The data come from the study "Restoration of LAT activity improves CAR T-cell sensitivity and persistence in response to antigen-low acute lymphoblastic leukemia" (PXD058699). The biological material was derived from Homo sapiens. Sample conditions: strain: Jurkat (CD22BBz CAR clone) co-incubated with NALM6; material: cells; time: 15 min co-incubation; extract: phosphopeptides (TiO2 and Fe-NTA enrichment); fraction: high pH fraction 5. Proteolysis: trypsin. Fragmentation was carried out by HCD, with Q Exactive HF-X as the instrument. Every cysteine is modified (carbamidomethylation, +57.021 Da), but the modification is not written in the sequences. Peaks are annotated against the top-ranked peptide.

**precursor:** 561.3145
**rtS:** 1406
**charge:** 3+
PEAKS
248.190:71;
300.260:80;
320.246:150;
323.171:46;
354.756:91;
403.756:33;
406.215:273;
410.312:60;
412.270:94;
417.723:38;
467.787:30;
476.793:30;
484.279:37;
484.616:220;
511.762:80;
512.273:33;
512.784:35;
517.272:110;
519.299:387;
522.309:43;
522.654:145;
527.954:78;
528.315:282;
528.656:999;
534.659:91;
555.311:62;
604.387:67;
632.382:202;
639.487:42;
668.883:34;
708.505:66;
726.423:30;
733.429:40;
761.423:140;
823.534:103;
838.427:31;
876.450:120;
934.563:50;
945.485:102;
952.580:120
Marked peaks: y2 = 248.190; y3 = 410.312; y5 = 639.487; y5^2 = 320.246; b4 = 406.215; b5 = 519.299; b6 = 632.382; b7 = 761.423; b8 = 876.450; y6-98 = 708.505; y6-98^2 = 354.756; y7-98 = 823.534; y7-98^2 = 412.270; y8-98 = 952.580; y8-98^2 = 476.793; b12-98^2 = 668.883; a6 = 604.387; a7 = 733.429; p-98^3 = 528.656; p-18^3 = 555.311
Assignment: R(+6)AGDLLEDS(ph)PK(+4)R(+6)PK(+4) (0.99)
Molecular formula: C55[13C]12H109[2H]8N22O25P | Mass error: +0.8 ppm | Matched intensity: 66% | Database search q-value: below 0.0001 | From protein: Hepatoma-derived growth factor (HDGF, P51858) | Order not shown by the fragments: R1-D4, P10-K11, P13-K14